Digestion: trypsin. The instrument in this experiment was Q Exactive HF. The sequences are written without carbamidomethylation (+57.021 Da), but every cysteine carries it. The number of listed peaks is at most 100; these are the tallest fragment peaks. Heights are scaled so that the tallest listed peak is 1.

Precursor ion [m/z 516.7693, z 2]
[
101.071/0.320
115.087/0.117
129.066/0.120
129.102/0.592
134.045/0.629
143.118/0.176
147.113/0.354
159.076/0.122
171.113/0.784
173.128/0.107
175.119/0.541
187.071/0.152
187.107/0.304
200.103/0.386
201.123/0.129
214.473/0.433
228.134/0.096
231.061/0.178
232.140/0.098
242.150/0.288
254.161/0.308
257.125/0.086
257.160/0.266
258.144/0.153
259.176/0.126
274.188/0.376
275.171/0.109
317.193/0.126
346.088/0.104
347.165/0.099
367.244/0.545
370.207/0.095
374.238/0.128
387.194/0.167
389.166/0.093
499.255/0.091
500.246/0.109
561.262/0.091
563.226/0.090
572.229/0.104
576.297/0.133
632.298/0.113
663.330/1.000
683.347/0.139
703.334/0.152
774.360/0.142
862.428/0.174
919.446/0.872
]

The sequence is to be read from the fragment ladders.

The precursor ion at m/z 516.7693 carries charge 2+, so its neutral mass is 1031.524 Da.

y ions, from the C-terminus, starting at water plus a proton (19.018):
y1 147.113: +128.095 = K
y2 275.171: +128.058 = Q
y3 374.238: +99.067 = V
y5 576.297: +202.059 = a gap that may be A + M, or D + S (this step gives no order)
y6 663.330: +87.033 = S
y8 862.428: +199.098 = a gap that may be A + Q (this step gives no order)
y9 919.446: +57.018 = G
The gap from the last y ion to the whole peptide (MH+) is 113.09, which corresponds to L/I

b-ion ladder, read starting at the N-terminus, from a single proton (1.007):
b2 171.113: +170.106 = a gap that may be A + V, or G + L/I (this step gives no order)
b3 242.150: +71.037 = A
b4 370.207: +128.057 = Q

These steps get as far as LGAQS(202.059 Da)VQK, leaving the gaps open. Any L could be I.

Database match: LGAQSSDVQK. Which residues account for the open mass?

The gap of 202.059 is SD, calculated 202.059.
Total: 1031.525 Da calculated, 1031.524 Da from the precursor.

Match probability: 0.99
Peak annotations:
imm Q: 101.071
y1-H2O: 129.102
a2: 143.118
y1: 147.113
b2: 171.113
b3: 242.150
internal-GAQ: 257.125
y2-H2O: 257.160
y2-NH3: 258.144
y2: 275.171
b4: 370.207
y3: 374.238
y7-H2O^2: 387.194
internal-SSDV: 389.166
y5: 576.297
y6: 663.330
y7-NH3: 774.360
y8: 862.428
y9: 919.446
Probably co-isolated: AAGEAAVDGDR (2+), giving y1 175.119, b3 200.103, y3 347.165, y5 561.262, y6 632.298, y7 703.334